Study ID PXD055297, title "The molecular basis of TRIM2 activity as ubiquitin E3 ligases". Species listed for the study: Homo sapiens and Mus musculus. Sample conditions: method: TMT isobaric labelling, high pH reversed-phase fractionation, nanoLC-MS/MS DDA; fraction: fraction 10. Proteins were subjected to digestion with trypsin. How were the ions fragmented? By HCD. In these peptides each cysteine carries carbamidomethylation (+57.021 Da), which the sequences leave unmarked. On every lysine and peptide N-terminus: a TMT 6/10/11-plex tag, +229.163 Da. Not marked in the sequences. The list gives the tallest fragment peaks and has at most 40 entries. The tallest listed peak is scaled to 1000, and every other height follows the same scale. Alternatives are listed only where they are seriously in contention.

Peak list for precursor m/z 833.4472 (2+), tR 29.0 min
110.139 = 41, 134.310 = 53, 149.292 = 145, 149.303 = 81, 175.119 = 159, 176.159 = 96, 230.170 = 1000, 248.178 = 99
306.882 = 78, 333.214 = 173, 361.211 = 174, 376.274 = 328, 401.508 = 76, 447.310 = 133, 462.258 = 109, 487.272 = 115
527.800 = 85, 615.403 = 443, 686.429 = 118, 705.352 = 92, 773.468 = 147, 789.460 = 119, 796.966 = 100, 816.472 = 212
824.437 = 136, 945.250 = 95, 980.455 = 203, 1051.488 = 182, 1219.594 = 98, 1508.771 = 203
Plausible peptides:
  MTENSTSAPAAK - confident
Theoretical neutral mass: 1664.8809 Da
Precursor mass error: -0.6 ppm
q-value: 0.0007
Order not fixed by the main ion series: E3-N4, S5-T6, P9-A10
Annotation: 230.170 is tag ion, 333.214 is a1, 361.211 is b1, 376.274 is y1, 447.310 is y2, 462.258 is b2, 615.403 is y4, 686.429 is y5, 705.352 is b4, 773.468 is y6, 824.437 is p-H2O 2+, 980.455 is b7, 1051.488 is b8, 1219.594 is b10